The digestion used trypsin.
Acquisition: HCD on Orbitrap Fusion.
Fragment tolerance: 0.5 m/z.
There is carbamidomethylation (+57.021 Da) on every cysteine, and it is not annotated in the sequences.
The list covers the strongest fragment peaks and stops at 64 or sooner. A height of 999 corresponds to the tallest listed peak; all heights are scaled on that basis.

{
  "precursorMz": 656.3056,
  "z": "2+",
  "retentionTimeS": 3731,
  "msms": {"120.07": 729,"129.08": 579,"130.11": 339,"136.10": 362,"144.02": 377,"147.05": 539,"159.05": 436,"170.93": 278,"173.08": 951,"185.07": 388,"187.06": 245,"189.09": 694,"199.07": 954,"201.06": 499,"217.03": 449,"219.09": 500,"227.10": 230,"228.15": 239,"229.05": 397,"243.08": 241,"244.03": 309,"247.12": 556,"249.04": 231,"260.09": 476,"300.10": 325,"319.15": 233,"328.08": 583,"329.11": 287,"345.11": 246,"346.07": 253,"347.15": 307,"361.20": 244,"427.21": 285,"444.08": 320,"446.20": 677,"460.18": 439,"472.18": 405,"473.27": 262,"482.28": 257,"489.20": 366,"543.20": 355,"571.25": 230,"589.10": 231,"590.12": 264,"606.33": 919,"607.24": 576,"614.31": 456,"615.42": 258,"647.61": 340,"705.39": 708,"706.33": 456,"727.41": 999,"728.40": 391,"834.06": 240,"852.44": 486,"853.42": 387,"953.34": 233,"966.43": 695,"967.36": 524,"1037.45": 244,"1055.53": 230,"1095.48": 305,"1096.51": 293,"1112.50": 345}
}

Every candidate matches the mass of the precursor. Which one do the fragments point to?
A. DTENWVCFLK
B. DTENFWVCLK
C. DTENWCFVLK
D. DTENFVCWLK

Option D: DTENFVCWLK.

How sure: 0.99
Interpreted peaks: 120.07 is imm F, 129.08 is y1-H2O, 147.05 is y1, 159.05 is imm W, 189.09 is a2, 199.07 is b2-H2O, 217.03 is b2, 243.08 is y2-NH3, 260.09 is y2, 328.08 is b3-H2O, 346.07 is b3, 427.21 is y6 2+, 446.20 is y3, 460.18 is b4, 590.12 is b5-NH3 or y9-H2O 2+, 606.33 is y4, 647.61 is parent-H2O 2+, 705.39 is y5, 852.44 is y6, 966.43 is y7, 967.36 is y7 isotope, 1095.48 is y8